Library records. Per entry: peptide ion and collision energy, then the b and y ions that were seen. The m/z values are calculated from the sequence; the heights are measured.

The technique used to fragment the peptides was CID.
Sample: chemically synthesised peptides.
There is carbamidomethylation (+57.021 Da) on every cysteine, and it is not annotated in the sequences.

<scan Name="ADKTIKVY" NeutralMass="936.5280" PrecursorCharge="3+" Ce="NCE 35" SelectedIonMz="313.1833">
<peak_mz>182.081 187.071 208.611 261.668 265.153 281.150 329.200 376.239 378.734 409.245 416.214 433.753 522.329</peak_mz>
<y>17.0 6.0 4.0 3.0 6.0 4.0 2.0 15.0 16.0 24.0 4.0 100.0 5.0</y>
<annotation>"y1" "b2" "b4++" "y4++" "b5++" "y2" "b6++" "y6++" "b7++" "y3" "b4" "y7++" "y4"</annotation>
</scan>

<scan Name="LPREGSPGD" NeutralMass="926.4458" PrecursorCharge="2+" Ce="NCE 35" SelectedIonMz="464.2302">
<peak_mz>211.144 288.119 367.245 369.201 375.151 397.711 407.688 432.173 496.288 553.309 561.215 640.341 717.316 794.416 814.369</peak_mz>
<y>2.0 85.0 3.0 10.0 5.0 22.0 31.0 3.0 3.0 6.0 2.0 100.0 5.0 6.0 9.0</y>
<annotation>"b2" "y3" "b3" "b7++" "y4" "b8++" "y8++" "y5" "b4" "b5" "y6" "b6" "y7" "b8" "y8"</annotation>
</scan>

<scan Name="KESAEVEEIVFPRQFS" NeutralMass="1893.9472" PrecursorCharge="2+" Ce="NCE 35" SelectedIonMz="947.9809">
<peak_mz>345.177 416.214 537.278 545.257 626.322 634.331 644.325 740.378 757.896 773.368 781.399 821.925 880.468 883.933 895.460 902.410 993.552 1015.494 1114.563 1122.594 1251.637 1261.631 1350.705 1358.684 1479.748 1514.785 1550.785 1637.817 1766.859</peak_mz>
<y>1.0 1.0 5.0 5.0 3.0 94.0 11.0 2.0 7.0 11.0 100.0 8.0 53.0 5.0 22.0 15.0 27.0 26.0 55.0 25.0 37.0 56.0 21.0 2.0 7.0 2.0 4.0 12.0 5.0</y>
<annotation>"b3" "b4" "y4" "b5" "y10++" "y5" "b6" "y12++" "b13++" "b7" "y6" "b14++" "y7" "y15++" "b15++" "b8" "y8" "b9" "b10" "y9" "y10" "b11" "y11" "b12" "y12" "b13" "y13" "y14" "y15"</annotation>
</scan>

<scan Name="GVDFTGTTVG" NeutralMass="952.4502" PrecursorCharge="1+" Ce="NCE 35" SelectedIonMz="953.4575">
<peak_mz>520.240 535.272 678.309 682.341 779.357 797.368 878.425</peak_mz>
<y>3.6 3.6 8.9 1.8 28.6 3.6 100.0</y>
<annotation>"b5" "y6" "b7" "y7" "b8" "y8" "b9"</annotation>
</scan>

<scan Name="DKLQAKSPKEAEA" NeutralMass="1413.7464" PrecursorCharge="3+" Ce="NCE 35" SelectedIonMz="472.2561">
<peak_mz>219.098 244.129 322.666 342.706 357.213 366.182 386.222 419.177 430.230 485.272 498.795 529.777 547.272 556.309 563.317 586.320 598.835 644.325 650.367 663.357 684.404 731.357 771.436 930.489</peak_mz>
<y>1.0 5.0 9.0 3.0 11.0 7.0 11.0 2.0 1.0 4.0 6.0 6.0 3.0 9.0 8.0 51.0 22.0 26.0 2.0 100.0 18.0 17.0 3.0 2.0</y>
<annotation>"y2" "b2" "y6++" "b6++" "b3" "y7++" "b7++" "y4" "y8++" "b4" "b9++" "y10++" "y5" "b5" "b10++" "y11++" "b11++" "y6" "y12++" "b12++" "b6" "y7" "b7" "y9"</annotation>
</scan>

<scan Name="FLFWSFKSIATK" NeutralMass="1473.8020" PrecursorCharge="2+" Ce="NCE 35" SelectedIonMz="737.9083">
<peak_mz>248.160 261.160 319.198 397.742 408.228 432.282 441.258 478.755 519.314 522.271 534.298 594.307 607.832 614.332 647.409 664.856 681.340 794.477 828.408 881.509 956.503 1043.535 1067.588 1156.619 1214.657 1227.656 1327.741 1328.704</peak_mz>
<y>4.0 13.0 5.0 1.0 8.0 5.0 3.0 4.0 18.0 3.0 16.0 9.0 100.0 9.0 16.0 21.0 15.0 18.0 4.0 51.0 3.0 4.0 35.0 3.0 24.0 8.0 4.0 8.0</y>
<annotation>"y2" "b2" "y3" "y7++" "b3" "y4" "y8++" "b7++" "y5" "b8++" "y9++" "b4" "y10++" "b10++" "y6" "b11++" "b5" "y7" "b6" "y8" "b7" "b8" "y9" "b9" "y10" "b10" "y11" "b11"</annotation>
</scan>

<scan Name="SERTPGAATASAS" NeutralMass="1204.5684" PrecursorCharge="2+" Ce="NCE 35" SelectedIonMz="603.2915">
<peak_mz>264.119 335.156 373.183 436.204 471.736 474.231 495.254 507.241 515.252 550.770 559.775 571.283 578.278 628.305 699.342 732.352 770.379 833.400 871.427 942.464 989.501 1029.496</peak_mz>
<y>3.9 3.9 3.9 11.8 15.7 21.6 3.9 11.8 39.2 100.0 21.6 39.2 2.0 2.0 15.7 19.6 25.5 3.9 17.7 33.3 3.9 7.8</y>
<annotation>"y3" "y4" "b3" "y5" "b10++" "b4" "y11++" "y6" "b11++" "b12++" "y12++" "b5" "y7" "b6" "b7" "y9" "b8" "y10" "b9" "b10" "y11" "b11"</annotation>
</scan>

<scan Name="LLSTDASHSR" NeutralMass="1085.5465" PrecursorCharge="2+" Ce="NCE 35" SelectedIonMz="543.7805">
<peak_mz>175.119 227.175 262.151 314.207 336.657 387.180 399.210 413.209 430.696 486.242 487.239 530.282 557.279 601.319 672.306 773.354 825.410 860.386 912.442 973.470</peak_mz>
<y>2.0 17.0 8.0 6.0 2.0 5.0 10.0 10.0 100.0 18.0 28.0 7.0 22.0 1.0 20.0 21.0 9.0 95.0 2.0 1.0</y>
<annotation>"y1" "b2" "y2" "b3" "y6++" "y7++" "y3" "b8++" "y8++" "y4" "y9++" "b5" "y5" "b6" "y6" "y7" "b8" "y8" "b9" "y9"</annotation>
</scan>

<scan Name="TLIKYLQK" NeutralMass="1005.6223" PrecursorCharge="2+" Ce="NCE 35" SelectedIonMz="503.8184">
<peak_mz>147.113 215.139 275.171 328.223 340.211 388.255 396.753 430.766 453.295 456.318 551.319 619.381 679.414 732.465 792.498 860.524</peak_mz>
<y>3.0 43.0 3.0 7.0 2.0 11.0 73.0 3.0 20.0 4.0 47.0 6.0 52.0 11.0 100.0 22.0</y>
<annotation>"y1" "b2" "y2" "b3" "y5++" "y3" "y6++" "b7++" "y7++" "b4" "y4" "b5" "y5" "b6" "y6" "b7"</annotation>
</scan>

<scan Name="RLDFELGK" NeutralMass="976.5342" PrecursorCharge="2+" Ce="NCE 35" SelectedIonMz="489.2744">
<peak_mz>147.113 204.134 270.192 317.218 385.219 416.222 446.261 532.288 593.329 661.330 708.356 774.414 821.440 831.436</peak_mz>
<y>5.0 25.0 3.0 59.0 45.0 1.0 3.0 7.0 40.0 100.0 4.0 63.0 4.0 51.0</y>
<annotation>"y1" "y2" "b2" "y3" "b3" "b7++" "y4" "b4" "y5" "b5" "y6" "b6" "y7" "b7"</annotation>
</scan>

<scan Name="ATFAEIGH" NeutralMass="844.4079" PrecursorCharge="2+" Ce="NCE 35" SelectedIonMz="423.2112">
<peak_mz>156.077 173.092 213.098 320.160 326.182 337.169 387.693 391.198 455.225 520.240 526.262 633.324 673.330</peak_mz>
<y>2.0 30.0 6.0 4.0 11.0 64.0 9.0 20.0 24.0 9.0 40.0 4.0 100.0</y>
<annotation>"y1" "b2" "y2" "b3" "y3" "y6++" "y7++" "b4" "y4" "b5" "y5" "b6" "y6"</annotation>
</scan>

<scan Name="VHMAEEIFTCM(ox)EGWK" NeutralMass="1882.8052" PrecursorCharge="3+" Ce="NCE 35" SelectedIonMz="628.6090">
<peak_mz>184.591 220.110 237.135 260.132 284.631 333.192 368.175 390.214 405.694 413.665 439.212 464.189 479.229 519.256 529.752 537.723 568.255 594.265 609.768 658.786 666.292 683.285 697.297 723.307 747.807 758.826 776.317 810.381 824.346 826.322 869.357 892.876 927.370 957.450 1058.498 1074.438</peak_mz>
<y>1.0 3.0 7.0 2.0 1.0 5.0 5.0 7.0 7.0 8.0 3.0 34.0 17.0 10.0 21.0 54.0 12.0 11.0 37.0 4.0 15.0 6.0 27.0 3.0 15.0 5.0 19.0 39.0 2.0 34.0 100.0 2.0 28.0 12.0 2.0 10.0</y>
<annotation>"b3++" "b4++" "b2" "y4++" "b5++" "y2" "b3" "y3" "b7++" "y6++" "b4" "y7++" "b8++" "y4" "b9++" "y8++" "b5" "y9++" "b10++" "y10++" "y5" "b11++" "b6" "y11++" "b12++" "y12++" "b13++" "b7" "y13++" "y6" "b14++" "y14++" "y7" "b8" "b9" "y8"</annotation>
</scan>

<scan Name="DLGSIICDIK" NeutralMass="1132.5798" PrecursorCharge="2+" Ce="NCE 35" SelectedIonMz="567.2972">
<peak_mz>229.118 260.197 286.140 324.673 373.172 375.224 381.215 424.731 453.242 486.256 509.784 535.254 599.340 648.339 759.371 761.423 848.455 874.398 905.476 987.482</peak_mz>
<y>16.2 8.8 7.5 2.5 27.5 12.5 6.2 6.2 27.5 36.3 6.2 55.0 18.8 100.0 10.0 52.5 16.2 15.0 76.3 21.3</y>
<annotation>"b2" "y2" "b3" "y5++" "b4" "y3" "y6++" "y7++" "y8++" "b5" "y9++" "y4" "b6" "y5" "b7" "y6" "y7" "b8" "y8" "b9"</annotation>
</scan>

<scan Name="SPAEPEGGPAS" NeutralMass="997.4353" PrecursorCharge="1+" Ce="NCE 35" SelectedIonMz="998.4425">
<peak_mz>385.172 611.267 614.278 668.289 725.310 743.321 814.358 822.363 893.400 911.411</peak_mz>
<y>2.0 9.0 100.0 10.0 26.0 8.0 6.0 1.0 42.0 5.0</y>
<annotation>"b4" "b6" "y7" "b7" "b8" "y8" "y9" "b9" "b10" "y10"</annotation>
</scan>